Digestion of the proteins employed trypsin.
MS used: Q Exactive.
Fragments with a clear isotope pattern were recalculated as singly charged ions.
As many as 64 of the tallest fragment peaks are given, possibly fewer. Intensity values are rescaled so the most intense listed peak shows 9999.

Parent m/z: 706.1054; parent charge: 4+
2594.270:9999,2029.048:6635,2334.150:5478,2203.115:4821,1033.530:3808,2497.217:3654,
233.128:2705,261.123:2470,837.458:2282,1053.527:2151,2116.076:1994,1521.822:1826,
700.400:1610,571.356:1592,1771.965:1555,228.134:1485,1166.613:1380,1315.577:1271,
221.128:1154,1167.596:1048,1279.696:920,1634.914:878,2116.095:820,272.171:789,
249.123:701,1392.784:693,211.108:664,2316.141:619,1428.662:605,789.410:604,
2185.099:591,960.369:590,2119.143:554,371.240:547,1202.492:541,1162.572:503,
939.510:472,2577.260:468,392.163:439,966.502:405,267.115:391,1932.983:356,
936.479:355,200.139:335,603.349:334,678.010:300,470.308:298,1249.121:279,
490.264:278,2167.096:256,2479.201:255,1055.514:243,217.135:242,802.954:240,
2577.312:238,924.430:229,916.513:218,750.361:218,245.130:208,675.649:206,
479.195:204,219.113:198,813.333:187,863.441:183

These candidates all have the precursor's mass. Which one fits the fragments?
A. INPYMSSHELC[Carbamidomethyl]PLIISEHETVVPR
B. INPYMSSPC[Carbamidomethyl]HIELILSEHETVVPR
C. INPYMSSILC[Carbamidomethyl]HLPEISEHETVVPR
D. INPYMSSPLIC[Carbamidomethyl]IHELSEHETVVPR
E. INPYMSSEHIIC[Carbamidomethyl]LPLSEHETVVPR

Best fit: B
Matching the b and y ions to the spectrum gives 20 for A, 22 for B, 18 for C, 18 for D and 18 for E.

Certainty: 99%
Ions assigned: [(200.139, "a2"), (211.108, "b2-17"), (228.134, "b2"), (233.128, "PY-28 internal"), (261.123, "PY internal"), (272.171, "y2"), (371.240, "y3"), (392.163, "PYM internal"), (470.308, "y4"), (479.195, "PYMS internal"), (571.356, "y5"), (700.400, "y6"), (750.361, "PC[Carbamidomethyl]HIEL internal"), (837.458, "y7"), (966.502, "y8"), (1053.527, "y9"), (1166.613, "y10"), (1249.121, "y21^2"), (1279.696, "y11"), (1392.784, "y12"), (1521.822, "y13"), (1634.914, "y14"), (1771.965, "y15"), (2029.048, "y17"), (2116.095, "y18"), (2185.099, "y19-18"), (2203.115, "y19"), (2316.141, "y20-18"), (2334.150, "y20"), (2479.201, "y21-18"), (2497.217, "y21"), (2577.260, "y22-17"), (2594.270, "y22")]